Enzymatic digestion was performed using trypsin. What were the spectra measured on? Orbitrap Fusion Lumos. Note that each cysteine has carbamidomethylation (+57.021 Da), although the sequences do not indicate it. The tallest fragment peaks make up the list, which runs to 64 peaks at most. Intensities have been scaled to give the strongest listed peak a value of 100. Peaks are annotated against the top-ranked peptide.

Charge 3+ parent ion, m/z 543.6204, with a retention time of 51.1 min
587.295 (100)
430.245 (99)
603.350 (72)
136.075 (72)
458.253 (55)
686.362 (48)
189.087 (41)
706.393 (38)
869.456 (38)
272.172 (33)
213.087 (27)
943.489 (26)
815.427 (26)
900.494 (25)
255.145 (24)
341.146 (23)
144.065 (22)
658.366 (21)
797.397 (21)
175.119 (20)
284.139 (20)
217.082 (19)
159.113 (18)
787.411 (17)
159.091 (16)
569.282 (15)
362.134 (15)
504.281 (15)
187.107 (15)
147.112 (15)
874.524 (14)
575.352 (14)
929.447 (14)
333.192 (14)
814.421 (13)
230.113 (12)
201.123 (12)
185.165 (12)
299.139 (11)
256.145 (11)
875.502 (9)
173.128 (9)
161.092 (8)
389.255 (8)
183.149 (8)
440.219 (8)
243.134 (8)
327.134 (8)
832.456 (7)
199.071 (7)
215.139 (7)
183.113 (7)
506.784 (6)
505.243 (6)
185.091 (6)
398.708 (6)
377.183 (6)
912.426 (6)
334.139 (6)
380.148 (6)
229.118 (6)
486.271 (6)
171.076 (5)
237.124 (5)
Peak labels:
- y1+, 175.119
- y2+, 272.172
- y3+, 458.253
- y4+, 587.295
- y5+, 686.362
- y6+, 814.421
- y7+, 929.447
- b3+, 389.255
- b4+, 504.281
- b5+, 603.350
- b7+, 815.427
- b8+, 943.489
- y2-NH3+, 255.145
- y4-H2O+, 569.282
- y6-NH3+, 797.397
- y6-H2O++, 398.708
- y7-NH3+, 912.426
- y8-NH3++, 505.243
- b4-H2O+, 486.271
- a5+, 575.352
- int. PD-CO, 185.091
- int. VE-CO, 201.123
- int. PD, 213.087
- int. VE, 229.118
- int. WP-CO, 256.145
- int. WP, 284.139
- int. PDQ, 341.146
- immonium W, 159.091
Match: KLFDVPDQVEWPR
Match probability: 99%
PTMs: none
Elemental formula: C76H113N19O21
Monoisotopic mass: 1627.8358 Da